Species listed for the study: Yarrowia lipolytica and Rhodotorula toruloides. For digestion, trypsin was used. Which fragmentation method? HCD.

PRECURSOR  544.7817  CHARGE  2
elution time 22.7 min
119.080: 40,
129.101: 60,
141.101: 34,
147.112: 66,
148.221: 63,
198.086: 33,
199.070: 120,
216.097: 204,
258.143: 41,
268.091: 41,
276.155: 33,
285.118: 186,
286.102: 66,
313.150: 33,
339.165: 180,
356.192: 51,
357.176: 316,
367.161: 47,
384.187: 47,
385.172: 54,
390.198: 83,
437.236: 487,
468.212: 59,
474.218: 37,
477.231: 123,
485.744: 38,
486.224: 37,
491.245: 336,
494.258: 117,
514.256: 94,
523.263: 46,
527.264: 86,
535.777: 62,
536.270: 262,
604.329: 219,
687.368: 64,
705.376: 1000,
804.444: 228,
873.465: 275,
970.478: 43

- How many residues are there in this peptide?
  Its length is 10 residues.

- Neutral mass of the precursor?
  The calculation (m/z − 1.00728) × 2 returns 1087.549 Da.

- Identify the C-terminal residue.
  K (lysine).

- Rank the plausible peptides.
  TNS[Dehydrated]VTITNEK (probable, 90%)

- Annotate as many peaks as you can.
  147.112 (y1), 276.155 (y2), 390.198 (y3), 491.245 (y4), 604.329 (y5), 705.376 (y6), 804.444 (y7), 873.465 (y8), 437.236 (y8^2+), 494.258 (y9^2+), 216.097 (b2), 285.118 (b3), 384.187 (b4), 129.101 (y1-H2O), 258.143 (y2-H2O), 474.218 (y4-NH3), 687.368 (y6-H2O), 970.478 (y9-NH3), 485.744 (y9-NH3^2+), 198.086 (b2-H2O), 199.070 (b2-NH3), 268.091 (b3-NH3), 367.161 (b4-NH3), 468.212 (b5-NH3), 356.192 (a4), 535.777 (prec-H2O^2+), 536.270 (prec-NH3^2+)

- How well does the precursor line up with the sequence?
  The calculated value is m/z 544.7828, and the resulting error is -1.9 ppm.

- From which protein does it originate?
  non-chaperonin molecular chaperone ATPase (RHTO0S_03e07932g, A0A061AMC0, Rhodotorula toruloides), residues 528 to 537 (not unique: other genes encoding it, 2).